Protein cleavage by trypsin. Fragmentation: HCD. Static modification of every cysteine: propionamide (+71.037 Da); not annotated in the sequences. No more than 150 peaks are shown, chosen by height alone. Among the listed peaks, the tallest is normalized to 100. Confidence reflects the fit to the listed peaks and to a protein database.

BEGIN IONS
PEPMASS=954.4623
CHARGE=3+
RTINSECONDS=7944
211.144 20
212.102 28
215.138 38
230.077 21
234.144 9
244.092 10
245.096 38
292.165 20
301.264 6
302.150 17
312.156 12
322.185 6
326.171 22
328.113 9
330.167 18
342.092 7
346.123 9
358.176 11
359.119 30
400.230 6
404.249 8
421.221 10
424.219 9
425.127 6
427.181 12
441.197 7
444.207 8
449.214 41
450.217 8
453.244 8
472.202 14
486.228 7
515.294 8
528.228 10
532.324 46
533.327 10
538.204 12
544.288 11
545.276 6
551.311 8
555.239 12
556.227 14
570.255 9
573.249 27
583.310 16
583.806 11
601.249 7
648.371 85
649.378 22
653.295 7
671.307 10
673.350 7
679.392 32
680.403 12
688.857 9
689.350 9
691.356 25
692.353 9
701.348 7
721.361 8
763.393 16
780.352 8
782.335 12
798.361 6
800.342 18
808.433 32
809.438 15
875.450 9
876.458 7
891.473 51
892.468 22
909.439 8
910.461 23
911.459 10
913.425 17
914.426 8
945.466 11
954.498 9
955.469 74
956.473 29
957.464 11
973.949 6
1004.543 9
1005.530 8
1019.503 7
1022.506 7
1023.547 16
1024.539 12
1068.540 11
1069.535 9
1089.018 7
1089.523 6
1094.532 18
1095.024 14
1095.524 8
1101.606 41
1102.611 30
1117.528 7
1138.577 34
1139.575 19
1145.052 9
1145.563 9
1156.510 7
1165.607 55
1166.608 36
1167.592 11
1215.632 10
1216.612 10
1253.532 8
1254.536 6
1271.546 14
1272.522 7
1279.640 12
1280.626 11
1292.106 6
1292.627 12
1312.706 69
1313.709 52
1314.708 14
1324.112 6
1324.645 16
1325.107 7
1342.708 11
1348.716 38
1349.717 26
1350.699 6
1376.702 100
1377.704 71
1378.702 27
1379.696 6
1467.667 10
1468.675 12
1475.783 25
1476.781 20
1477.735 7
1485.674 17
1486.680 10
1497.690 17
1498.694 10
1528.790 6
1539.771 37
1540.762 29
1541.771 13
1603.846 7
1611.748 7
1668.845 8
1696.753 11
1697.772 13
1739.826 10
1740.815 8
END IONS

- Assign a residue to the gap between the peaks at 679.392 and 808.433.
  The two peaks differ by 129.041; this matches glutamate (E), residue mass 129.043.

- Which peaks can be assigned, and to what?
  y2 at 322.19, y4 at 532.32, y5 at 679.39, y6 at 808.43, y8 at 1068.54, y9 at 1165.61, y9 2+ at 583.31, y10 at 1279.64, y11 at 1376.70, y11 2+ at 688.86, y12 at 1539.77, y18 2+ at 1145.05, y21 2+ at 1324.11, b2 at 215.14, b3 at 330.17, b4 at 444.21, b5 at 573.25, b12 at 1485.67, b14 at 1696.75, y4-NH3 at 515.29, y7-CH4SO at 891.47, y9-CH4SO at 1101.61, y9-CH4SO 2+ at 551.31, y11-CH4SO at 1312.71, b3-H2O at 312.16, b4-NH3 at 427.18, b5-H2O at 555.24, b5-NH3 at 556.23, b7-NH3 at 798.36, b11-NH3 2+ at 653.30, b12-H2O at 1467.67, b19-H2O 2+ at 1156.51, EDT-H2O internal at 328.11, EDT internal at 346.12, DNE internal at 359.12, IDNE internal at 472.20, y4 isotope at 533.33, y9 2+ isotope at 583.81, y6 isotope at 809.44, y8 isotope at 1069.54, y9-CH4SO isotope at 1102.61, y18 2+ isotope at 1145.56, y9 isotope at 1166.61, y11-CH4SO isotope at 1313.71, y11-CH4SO 2nd isotope at 1314.71, y11 isotope at 1377.70, y11 2nd isotope at 1378.70, y11 3rd isotope at 1379.70, b12-H2O isotope at 1468.68, b12 isotope at 1486.68, y12 isotope at 1540.76, y12 2nd isotope at 1541.77

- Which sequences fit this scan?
  TIDNELEDTYKYPNPIM[Oxidation]EFPLFR - 0.99

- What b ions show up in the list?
  b2, b3, b4, b5, b12 and b14.

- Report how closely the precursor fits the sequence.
  A theoretical m/z of 954.4616 puts the error at +0.7 ppm.

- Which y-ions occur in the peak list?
  y2, y4, y5, y6, y8, y9, y10, y11, y12, y18 and y21.

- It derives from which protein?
  C2 domain-containing protein (PANT1444_LOCUS6956, A0A7S0HGU0, Phaeocystis antarctica), residues 966 to 988 (shared; other genes: 1).